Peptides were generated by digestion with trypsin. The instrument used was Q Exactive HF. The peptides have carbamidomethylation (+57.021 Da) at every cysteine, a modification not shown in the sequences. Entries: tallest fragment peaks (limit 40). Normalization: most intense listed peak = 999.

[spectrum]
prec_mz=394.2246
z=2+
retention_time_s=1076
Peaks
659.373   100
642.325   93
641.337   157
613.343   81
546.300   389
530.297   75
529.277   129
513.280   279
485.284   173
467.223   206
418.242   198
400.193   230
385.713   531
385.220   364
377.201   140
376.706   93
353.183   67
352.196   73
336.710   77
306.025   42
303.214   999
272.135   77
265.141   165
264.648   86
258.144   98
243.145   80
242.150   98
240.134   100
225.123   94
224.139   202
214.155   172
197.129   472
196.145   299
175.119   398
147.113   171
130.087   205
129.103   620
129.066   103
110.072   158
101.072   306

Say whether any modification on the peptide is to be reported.
Nope.

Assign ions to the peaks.
147.113	y1
303.214	y2
418.242	y3
546.300	y4
129.066	b2
242.150	b3
641.337	b6
129.103	y1-H2O
130.087	y1-NH3
529.277	y4-NH3
264.648	y4-H2O^2+
265.141	y4-NH3^2+
224.139	b3-H2O
352.196	b4-H2O
353.183	b4-NH3
467.223	b5-H2O
101.072	a2
214.155	a3
613.343	a6
385.220	prec-H2O^2+
385.713	prec-NH3^2+
272.135	internal DR
400.193	internal QDR
513.280	internal LQDR

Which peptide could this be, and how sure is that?
AGLQDRK (prob. 98%)

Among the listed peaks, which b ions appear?
b2, b3 and b6.

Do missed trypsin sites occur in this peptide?
Missed cleavages: 1; C-terminal to R6.